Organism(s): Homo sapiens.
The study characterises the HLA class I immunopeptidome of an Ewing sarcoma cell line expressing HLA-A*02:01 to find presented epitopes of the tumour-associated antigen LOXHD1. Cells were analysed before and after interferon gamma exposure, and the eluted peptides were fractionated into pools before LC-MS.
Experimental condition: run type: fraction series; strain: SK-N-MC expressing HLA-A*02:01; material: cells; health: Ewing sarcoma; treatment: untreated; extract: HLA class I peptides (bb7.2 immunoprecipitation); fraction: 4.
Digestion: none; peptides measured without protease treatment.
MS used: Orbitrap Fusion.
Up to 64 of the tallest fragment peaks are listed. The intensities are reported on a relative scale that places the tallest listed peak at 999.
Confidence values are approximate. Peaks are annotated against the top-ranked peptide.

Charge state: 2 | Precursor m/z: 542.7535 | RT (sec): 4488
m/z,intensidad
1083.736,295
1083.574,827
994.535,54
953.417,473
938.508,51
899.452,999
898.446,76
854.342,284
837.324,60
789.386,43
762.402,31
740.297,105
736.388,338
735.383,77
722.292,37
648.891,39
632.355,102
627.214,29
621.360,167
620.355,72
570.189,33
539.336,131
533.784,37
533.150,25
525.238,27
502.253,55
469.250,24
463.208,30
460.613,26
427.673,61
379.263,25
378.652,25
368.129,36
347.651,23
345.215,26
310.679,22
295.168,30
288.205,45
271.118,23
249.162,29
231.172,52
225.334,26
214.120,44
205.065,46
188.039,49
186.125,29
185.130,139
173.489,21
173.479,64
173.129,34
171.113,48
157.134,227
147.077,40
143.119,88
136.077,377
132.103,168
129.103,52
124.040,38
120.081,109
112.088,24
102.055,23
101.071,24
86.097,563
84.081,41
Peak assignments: 86.097 -> immonium L/I, 953.417 -> b9, 136.077 -> immonium Y, 854.342 -> b8, 132.103 -> y1, 740.297 -> b7, 837.324 -> b8-17, 231.172 -> y2, 205.065 -> b2, 722.292 -> b7-18, 368.129 -> b3, 570.189 -> b5, 627.214 -> b6, 345.215 -> y3
Proposed peptides:
1. GM[+15.9949]YSDGINVL (near certain)
Modifications: oxidation on M2 | Elemental formula: C46H73N11O17S | Error: +1.6 ppm | Intensity explained: 32% | Cleavages seen: 7 of 9 | Source protein: Excitatory amino acid transporter 3 (SLC1A1, P43005) | Location: 204-213 | Protein's organism: Homo sapiens | Measured neutral mass: 1083.492 Da | Residues whose order the peaks leave open: G1-M2, S4-D5